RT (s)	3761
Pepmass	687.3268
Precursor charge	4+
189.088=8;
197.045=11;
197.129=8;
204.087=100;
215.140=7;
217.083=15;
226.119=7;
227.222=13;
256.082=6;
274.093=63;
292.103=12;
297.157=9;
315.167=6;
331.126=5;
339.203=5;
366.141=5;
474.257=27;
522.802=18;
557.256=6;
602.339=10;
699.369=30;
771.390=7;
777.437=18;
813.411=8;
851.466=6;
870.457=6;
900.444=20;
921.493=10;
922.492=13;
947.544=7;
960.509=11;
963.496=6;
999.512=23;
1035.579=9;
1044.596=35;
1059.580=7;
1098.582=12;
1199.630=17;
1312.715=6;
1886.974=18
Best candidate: LTESGSLTVVSNPQPTEK, carrying O-linked sugar of composition HexNAc2Hex1NeuAc1 (+859.307 Da) at an undetermined site - 90%
Ion assignments: 189.088 [internal ES-CO], 197.129 [b2-H2O+], 204.087 [HexNAc oxonium], 215.140 [b2+], 217.083 [internal ES], 226.119 [internal PQ], 274.093 [NeuAc-H2O oxonium], 292.103 [NeuAc oxonium], 366.141 [HexHexNAc oxonium], 474.257 [y4+], 557.256 [b6-H2O+], 699.369 [y6+], 771.390 [b8-H2O+], 813.411 [y7+], 870.457 [b9-H2O+], 900.444 [y8+], 999.512 [y9+], 1098.582 [y10+], 1199.630 [y11+], 1312.715 [y12+], 1886.974 [Y0+]

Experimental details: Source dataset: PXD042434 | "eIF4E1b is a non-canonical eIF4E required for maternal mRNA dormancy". Organism(s): Danio rerio. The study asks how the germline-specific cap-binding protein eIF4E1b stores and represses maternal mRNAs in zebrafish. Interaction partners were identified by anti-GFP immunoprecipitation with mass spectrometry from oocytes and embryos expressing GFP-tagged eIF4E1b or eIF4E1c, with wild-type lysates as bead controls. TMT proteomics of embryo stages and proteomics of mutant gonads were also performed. Proteolysis was carried out with trypsin. Method used for fragmentation: HCD.